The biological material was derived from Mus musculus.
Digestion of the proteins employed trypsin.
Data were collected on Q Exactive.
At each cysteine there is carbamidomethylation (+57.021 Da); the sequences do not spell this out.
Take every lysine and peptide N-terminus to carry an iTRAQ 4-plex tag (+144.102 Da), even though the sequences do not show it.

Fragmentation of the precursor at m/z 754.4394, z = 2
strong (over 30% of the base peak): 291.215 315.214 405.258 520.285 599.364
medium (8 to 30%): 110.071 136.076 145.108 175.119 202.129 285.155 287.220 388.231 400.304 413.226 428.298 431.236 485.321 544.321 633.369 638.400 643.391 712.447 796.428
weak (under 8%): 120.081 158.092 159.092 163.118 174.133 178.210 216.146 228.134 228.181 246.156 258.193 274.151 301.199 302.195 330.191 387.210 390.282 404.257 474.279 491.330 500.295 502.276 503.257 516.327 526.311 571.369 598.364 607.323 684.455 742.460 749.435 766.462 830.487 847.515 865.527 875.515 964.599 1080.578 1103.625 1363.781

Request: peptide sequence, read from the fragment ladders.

Precursor neutral mass is 1506.864 Da (m/z 754.4394, charge state 2+).

The y ladder begins at 19.018 (water plus a proton) and is read from the C-terminus:
y1 291.215: +272.197 = K(+144.10)
y2 405.258: +114.043 = N
y3 520.285: +115.027 = tentatively D
y4 633.369: +113.084 = L/I
y5 796.428: +163.059 = Y
y ion 1080.578: +284.150 = a gap (could be Q + R, in either order)
MH+ minus the last y ion: 427.29 = an unassigned stretch

The b ladder begins at 1.007 (a proton) and is read from the N-terminus:
b1 202.129: +201.122 = G with the terminal +144.10
b2 315.214: +113.085 = L/I
b3 428.298: +113.084 = L/I
b4 485.321: +57.023 = G
b5 599.364: +114.043 = N
b6 712.447: +113.083 = L/I
b7 875.515: +163.068 = Y
b9 1103.625: +228.110 = a gap (could be D + L/I, or E + V, or M + P, in either order)
How far from the last b ion to MH+ minus water? 386.24 = a gap (could be K(+144.10) + N, in either order)

These singly charged ions give only part of the sequence: GLLGNLYL[115.027]NK. L = Leu or Ile.

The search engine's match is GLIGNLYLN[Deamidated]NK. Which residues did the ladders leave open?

N[Deamidated] accounts for the 115.027 gap (calc. 115.027).
Whole peptide: calculated 1506.865 Da, measured 1506.864.

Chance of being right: 0.99
Explained peaks: 405.258 y2; 315.214 b2; 291.215 y1; 599.364 b5; 520.285 y3; 202.129 b1; 287.220 a2; 712.447 b6; 428.298 b3; 388.231 y2-NH3; 145.108 tag ion; 400.304 a3; 633.369 y4; 136.076 imm Y; 485.321 b4; 285.155 int(IGN); 796.428 y5; 684.455 a6; 1080.578 y8; 875.515 b7; 174.133 a1; 503.257 y3-NH3; 571.369 a5; 847.515 a7; 228.134 int(NL); 502.276 y3-H2O; 1103.625 b9